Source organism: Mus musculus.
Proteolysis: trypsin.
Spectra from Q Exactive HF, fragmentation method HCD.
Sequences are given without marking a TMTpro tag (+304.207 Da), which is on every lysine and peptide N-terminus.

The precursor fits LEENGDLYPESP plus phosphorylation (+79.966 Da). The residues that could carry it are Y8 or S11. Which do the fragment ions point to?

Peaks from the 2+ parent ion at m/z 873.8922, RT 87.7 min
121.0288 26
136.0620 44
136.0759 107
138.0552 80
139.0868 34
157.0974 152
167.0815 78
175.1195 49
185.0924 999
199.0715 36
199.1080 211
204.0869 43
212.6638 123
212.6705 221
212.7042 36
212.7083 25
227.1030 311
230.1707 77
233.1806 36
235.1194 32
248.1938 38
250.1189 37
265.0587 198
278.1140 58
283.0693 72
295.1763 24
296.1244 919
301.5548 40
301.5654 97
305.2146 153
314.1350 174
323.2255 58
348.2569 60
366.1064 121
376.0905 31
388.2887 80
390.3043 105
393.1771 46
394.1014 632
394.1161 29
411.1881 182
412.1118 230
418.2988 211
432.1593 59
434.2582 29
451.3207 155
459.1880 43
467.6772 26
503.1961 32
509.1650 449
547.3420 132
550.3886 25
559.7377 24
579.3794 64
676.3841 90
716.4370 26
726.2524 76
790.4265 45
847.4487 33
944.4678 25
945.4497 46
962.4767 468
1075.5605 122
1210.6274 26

Localization to S11 is in line with y2 at 283.0693, y3 at 412.1118 and y4 at 509.1650; localization to Y8 is not. S11 is the site: LEENGDLYPES(+79.97)P.

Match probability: 99%
Fragment annotation:
185.0924 → y2-H3PO4
394.1014 → y3-H2O
962.4767 → b6
509.1650 → y4
227.1030 → internal PE
412.1118 → y3
418.2988 → b1
199.1080 → internal PE-CO
265.0587 → y2-H2O
411.1881 → y4-H3PO4
314.1350 → y3-H3PO4
305.2146 → tag ion
547.3420 → b2
1075.5605 → b7
136.0759 → immonium Y
390.3043 → a1
676.3841 → b3
283.0693 → y2
945.4497 → b6-NH3
790.4265 → b4
847.4487 → b5
944.4678 → b6-H2O